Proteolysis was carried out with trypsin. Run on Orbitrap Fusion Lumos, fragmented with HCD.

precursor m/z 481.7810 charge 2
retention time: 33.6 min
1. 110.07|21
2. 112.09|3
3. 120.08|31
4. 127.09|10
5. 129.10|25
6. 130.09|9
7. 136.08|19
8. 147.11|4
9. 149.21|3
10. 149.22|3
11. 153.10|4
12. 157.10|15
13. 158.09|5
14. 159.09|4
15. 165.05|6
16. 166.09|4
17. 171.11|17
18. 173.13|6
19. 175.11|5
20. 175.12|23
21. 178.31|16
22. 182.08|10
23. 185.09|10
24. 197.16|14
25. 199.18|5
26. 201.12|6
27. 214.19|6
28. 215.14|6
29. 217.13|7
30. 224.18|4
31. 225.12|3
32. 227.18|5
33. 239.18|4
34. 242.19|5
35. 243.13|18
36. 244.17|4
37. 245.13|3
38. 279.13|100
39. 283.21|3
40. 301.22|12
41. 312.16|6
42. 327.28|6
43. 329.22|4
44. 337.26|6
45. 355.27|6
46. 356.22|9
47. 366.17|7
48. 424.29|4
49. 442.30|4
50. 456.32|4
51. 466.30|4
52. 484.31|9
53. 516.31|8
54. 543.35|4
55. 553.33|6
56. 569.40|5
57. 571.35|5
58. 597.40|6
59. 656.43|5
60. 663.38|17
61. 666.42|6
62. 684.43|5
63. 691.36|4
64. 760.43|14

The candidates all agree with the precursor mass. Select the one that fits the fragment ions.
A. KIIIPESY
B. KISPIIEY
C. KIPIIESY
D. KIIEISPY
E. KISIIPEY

Answer: D
How many b and y ions does each candidate match? 3 for A, 3 for B, 2 for C, 8 for D and 4 for E.

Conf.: 99%
Explained peaks: 136.08 -> immonium Y, 182.08 -> y1+, 214.19 -> a2+, 224.18 -> b2-H2O+, 242.19 -> b2+, 279.13 -> y2+, 327.28 -> a3+, 337.26 -> b3-H2O+, 355.27 -> b3+, 356.22 -> int(IIE), 366.17 -> y3+, 456.32 -> a4+, 466.30 -> b4-H2O+, 484.31 -> b4+, 569.40 -> a5+, 597.40 -> b5+, 656.43 -> a6+, 666.42 -> b6-H2O+, 684.43 -> b6+